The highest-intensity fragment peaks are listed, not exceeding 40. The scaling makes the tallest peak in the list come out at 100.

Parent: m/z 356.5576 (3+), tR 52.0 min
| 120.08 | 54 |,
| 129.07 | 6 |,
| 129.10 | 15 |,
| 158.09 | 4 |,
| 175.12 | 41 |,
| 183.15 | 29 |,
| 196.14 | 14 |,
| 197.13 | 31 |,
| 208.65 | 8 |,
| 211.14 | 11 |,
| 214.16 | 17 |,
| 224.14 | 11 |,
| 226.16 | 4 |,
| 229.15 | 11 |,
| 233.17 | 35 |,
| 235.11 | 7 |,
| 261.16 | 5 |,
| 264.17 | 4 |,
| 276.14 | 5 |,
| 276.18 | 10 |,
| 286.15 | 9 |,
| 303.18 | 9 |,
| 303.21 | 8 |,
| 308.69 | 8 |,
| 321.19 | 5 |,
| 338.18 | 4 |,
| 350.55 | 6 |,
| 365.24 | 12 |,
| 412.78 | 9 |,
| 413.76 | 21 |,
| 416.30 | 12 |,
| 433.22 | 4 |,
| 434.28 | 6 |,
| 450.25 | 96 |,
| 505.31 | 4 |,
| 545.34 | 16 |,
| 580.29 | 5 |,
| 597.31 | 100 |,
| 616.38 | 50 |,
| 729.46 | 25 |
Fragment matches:
mz,ion
175.12,y1
303.21,y2
416.30,y3
208.65,y3²⁺
545.34,y4
616.38,y5
308.69,y5²⁺
729.46,y6
365.24,y6²⁺
413.76,y7²⁺
276.18,y7³⁺
158.09,y1-NH3
264.17,y4-H2O²⁺
224.14,b2-H2O
321.19,b3-H2O
434.28,b4-H2O
505.31,b5-H2O
214.16,a2
350.55,precursor-H2O³⁺
Top candidate: QLPLAELKR
Estimated probability: 0.99
PTMs: none
Molecular formula: C48H86N14O13
Theoretical neutral mass: 1066.6499 Da
Cleavages seen: 7 of 8
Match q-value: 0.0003
Observed mass: 1066.651 Da
Residues whose order the peaks leave open: Q1-L2

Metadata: Enzyme used for proteolysis: trypsin. Fragment spectra were generated by HCD and measured on Orbitrap Exploris 480.